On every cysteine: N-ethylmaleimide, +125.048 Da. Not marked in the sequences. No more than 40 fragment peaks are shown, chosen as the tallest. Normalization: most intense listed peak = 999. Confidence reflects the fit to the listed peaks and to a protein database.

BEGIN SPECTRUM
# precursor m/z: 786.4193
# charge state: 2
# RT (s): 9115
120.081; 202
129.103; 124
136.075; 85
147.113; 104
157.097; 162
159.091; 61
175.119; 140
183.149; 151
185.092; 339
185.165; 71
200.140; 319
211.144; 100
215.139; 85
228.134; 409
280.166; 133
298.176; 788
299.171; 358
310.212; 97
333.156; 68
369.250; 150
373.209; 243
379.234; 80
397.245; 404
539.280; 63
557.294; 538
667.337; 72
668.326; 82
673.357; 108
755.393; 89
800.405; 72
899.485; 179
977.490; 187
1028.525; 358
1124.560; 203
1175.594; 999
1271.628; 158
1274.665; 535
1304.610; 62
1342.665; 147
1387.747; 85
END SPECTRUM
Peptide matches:
1. SPIVFELTQPSPEK, 0.99
Modifications: none | Calculated mass: 1570.8243 Da | Precursor error: -0.1 ppm | Matched intensity: 72% | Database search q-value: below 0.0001 | From protein: Transforming acidic coiled-coil protein, isoform K (tacc, A0A0B4JD97) | Location: 694-707 | Taxon: Drosophila melanogaster | Observed mass: 1570.824 Da
Peak assignments: 1175.594: y_10, 298.176: b_3, 557.294: y_5, 1274.665: y_11, 397.245: b_4, 1028.525: y_9, 185.092: b_2, 373.209: y_3, 120.081: imm. F, 899.485: y_8, 157.097: a_2, 183.149: internal-PI-28, 369.250: a_4, 280.166: b_3-18, 129.103: y_1-18, 673.357: b_6, 147.113: y_1, 211.144: internal-PI, 310.212: internal-PIV, 1387.747: y_12, 215.139: internal-LT, 668.326: y_6-17, 379.234: b_4-18, 667.337: y_6-18, 539.280: y_5-18

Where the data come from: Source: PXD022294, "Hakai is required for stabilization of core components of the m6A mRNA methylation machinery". In terms of species, the sample is from Drosophila melanogaster. Sample conditions: strain: S2R+; material: cells; genotype: control knockdown (lacZ dsRNA). Proteolysis was carried out with trypsin. Precursors were fragmented using HCD; instrument: Q Exactive Plus.